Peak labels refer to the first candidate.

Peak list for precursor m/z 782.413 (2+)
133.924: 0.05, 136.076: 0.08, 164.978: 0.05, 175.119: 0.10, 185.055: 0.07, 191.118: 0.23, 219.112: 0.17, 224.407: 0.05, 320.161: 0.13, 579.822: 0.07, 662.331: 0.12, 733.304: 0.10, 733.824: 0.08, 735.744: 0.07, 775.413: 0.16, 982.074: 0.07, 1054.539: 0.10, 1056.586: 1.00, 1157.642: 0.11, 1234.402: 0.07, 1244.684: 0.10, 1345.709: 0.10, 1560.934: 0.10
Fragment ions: 175.119 [y1]; 662.331 [y6]; 775.413 [y7]; 1056.586 [y10]; 1157.642 [y11]; 1244.684 [y12]; 1345.709 [y13]; 219.112 [b2]; 320.161 [b3]; 191.118 [a2]
Candidate: AFTSTPALLGLMADR
Est. probability: 99%
Could also be: -
PTMs: none | Monoisotopic mass: 1562.8127 Da | Bond coverage: 7 of 14 | Organism: Homo sapiens

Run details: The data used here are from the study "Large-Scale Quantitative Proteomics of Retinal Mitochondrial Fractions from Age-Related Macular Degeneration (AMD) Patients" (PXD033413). Organism: Homo sapiens. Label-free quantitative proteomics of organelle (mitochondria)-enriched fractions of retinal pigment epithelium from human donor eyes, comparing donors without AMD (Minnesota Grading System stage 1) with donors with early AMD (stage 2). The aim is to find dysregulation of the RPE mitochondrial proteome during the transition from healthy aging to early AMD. The sample: material: retinal pigment epithelium, organelle-enriched fraction; clinical group: no AMD (Minnesota Grading System stage 1). The proteins were cleaved with trypsin. The instrument used was Orbitrap Fusion Lumos.